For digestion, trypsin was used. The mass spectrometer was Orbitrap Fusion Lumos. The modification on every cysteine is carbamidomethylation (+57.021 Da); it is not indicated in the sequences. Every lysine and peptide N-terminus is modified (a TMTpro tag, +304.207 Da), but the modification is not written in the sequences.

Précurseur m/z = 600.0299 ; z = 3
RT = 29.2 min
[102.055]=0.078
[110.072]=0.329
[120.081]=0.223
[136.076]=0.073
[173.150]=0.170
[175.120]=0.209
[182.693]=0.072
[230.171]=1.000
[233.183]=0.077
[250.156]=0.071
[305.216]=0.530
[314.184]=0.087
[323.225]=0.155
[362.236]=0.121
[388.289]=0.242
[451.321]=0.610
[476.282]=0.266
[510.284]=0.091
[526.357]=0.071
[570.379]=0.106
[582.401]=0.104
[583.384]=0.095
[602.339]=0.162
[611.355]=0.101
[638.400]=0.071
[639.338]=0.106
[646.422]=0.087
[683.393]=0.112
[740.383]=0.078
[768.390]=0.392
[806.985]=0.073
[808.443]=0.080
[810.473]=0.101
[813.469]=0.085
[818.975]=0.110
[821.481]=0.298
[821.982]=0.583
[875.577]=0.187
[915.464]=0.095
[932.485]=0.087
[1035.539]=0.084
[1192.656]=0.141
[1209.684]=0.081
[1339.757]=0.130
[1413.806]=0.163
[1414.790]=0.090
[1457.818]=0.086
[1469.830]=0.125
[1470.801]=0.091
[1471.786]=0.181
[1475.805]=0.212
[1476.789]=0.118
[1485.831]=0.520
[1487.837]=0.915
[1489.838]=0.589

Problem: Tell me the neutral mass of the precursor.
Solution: Result 1797.068 Da; calc: (m/z − 1.00728) × 3.

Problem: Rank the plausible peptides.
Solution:
* GNYEFKK (0.99)

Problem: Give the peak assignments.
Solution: 102.055 (imm. E) | 120.081 (imm. F) | 136.076 (imm. Y) | 305.216 (whole tag) | 362.236 (b1) | 451.321 (y1) | 476.282 (b2) | 611.355 (a3) | 639.338 (b3) | 768.390 (b4) | 915.464 (b5)